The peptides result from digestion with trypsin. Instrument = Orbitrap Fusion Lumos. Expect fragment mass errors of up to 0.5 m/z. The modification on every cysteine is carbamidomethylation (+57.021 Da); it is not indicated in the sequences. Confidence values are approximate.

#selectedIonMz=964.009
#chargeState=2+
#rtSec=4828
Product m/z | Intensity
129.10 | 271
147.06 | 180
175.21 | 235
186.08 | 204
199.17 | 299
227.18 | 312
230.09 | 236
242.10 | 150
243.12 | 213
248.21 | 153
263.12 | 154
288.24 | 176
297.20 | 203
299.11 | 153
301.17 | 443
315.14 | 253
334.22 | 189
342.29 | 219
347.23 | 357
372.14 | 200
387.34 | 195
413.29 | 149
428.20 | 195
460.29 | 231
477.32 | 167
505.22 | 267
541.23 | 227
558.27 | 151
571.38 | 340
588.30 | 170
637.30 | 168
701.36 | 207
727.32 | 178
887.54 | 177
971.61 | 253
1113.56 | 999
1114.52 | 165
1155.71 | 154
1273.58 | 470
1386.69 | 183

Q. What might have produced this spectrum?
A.
#1 ILEGQLCPECGAVLVLR (0.99)

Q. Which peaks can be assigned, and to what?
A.
y1 +R 175.21
y2 +L 288.24
y3 +V 387.34
y7 727.32
y8 +C 887.54
y10 +PE 1113.56
y11 +C 1273.58
y12 +L 1386.69
b2 +IL 227.18
b4 +EG 413.29
b5 +Q 541.23
b6-NH3 637.30
a2 199.17
y10 iso1 1114.52

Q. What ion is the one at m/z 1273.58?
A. m/z 1273.58, ion y11, the last 11 residues (CPECGAVLVLR), charge 1+.